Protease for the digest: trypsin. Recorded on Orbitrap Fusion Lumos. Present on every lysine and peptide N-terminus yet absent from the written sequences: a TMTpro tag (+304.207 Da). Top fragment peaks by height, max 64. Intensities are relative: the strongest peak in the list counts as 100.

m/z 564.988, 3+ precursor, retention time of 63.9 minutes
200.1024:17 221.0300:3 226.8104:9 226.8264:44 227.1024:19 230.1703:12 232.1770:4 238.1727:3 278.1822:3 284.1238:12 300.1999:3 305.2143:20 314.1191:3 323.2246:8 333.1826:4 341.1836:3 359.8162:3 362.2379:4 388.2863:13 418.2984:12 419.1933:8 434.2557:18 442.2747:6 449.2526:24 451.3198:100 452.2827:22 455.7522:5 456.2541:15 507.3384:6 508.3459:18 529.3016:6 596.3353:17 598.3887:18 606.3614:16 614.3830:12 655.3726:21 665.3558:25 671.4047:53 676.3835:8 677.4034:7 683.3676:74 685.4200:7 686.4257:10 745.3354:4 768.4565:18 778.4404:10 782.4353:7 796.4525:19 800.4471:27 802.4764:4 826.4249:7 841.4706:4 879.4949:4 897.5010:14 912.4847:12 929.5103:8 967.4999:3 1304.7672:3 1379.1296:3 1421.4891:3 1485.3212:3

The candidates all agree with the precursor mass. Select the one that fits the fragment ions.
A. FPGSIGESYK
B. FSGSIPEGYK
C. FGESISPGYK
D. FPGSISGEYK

Choice B, FSGSIPEGYK. How many b and y ions match? 4 for A, 10 for B, 5 for C and 5 for D.

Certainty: 99%
Matched peaks:
ion	m/z
internal PE	227.1024
internal PEG	284.1238
cleaved tag	305.2143
y5 2+	449.2526
y1	451.3198
b1	452.2827
b3	596.3353
y2	614.3830
a4	655.3726
b4-H2O	665.3558
y3	671.4047
b4	683.3676
a5	768.4565
b5-H2O	778.4404
y4-H2O	782.4353
b5	796.4525
y4	800.4471
y5-H2O	879.4949
y5	897.5010